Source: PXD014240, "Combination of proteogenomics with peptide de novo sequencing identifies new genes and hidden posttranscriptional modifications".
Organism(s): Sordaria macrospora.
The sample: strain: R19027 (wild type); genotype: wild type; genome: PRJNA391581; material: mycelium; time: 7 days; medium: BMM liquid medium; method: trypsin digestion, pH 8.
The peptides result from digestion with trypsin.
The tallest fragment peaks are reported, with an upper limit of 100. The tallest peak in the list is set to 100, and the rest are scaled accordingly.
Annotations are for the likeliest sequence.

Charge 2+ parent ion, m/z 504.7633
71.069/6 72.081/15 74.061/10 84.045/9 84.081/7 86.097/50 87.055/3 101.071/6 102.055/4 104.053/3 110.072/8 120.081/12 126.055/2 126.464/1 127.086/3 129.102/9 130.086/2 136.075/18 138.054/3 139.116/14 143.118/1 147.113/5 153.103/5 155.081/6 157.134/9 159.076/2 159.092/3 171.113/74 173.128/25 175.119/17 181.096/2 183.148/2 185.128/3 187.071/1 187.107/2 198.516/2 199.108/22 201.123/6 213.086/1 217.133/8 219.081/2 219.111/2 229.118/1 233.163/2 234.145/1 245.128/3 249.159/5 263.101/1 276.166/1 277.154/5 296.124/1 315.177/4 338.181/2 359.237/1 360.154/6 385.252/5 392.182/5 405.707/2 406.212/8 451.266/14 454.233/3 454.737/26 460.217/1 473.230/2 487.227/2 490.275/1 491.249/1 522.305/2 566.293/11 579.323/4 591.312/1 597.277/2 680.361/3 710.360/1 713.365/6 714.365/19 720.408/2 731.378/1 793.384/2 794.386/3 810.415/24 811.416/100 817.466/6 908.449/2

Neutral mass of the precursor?
1007.512 Da, where the mass equals 2 times (m/z − 1.00728).

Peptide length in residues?
Length: 8 residues.

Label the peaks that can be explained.
- 175.12: y1
- 338.18: y2
- 451.27: y3
- 566.29: y4
- 713.37: y5
- 810.42: y6
- 405.71: y6²⁺
- 454.23: y7²⁺
- 199.11: b2
- 793.38: y6-NH3
- 181.10: b2-H2O
- 74.06: a1
- 171.11: a2
- 360.15: int PFD
- 392.18: int DIY
- 86.10: immonium L/I
- 120.08: immonium F
- 136.08: immonium Y

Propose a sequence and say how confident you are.
TPPFDIYR
Chance of being right: 99%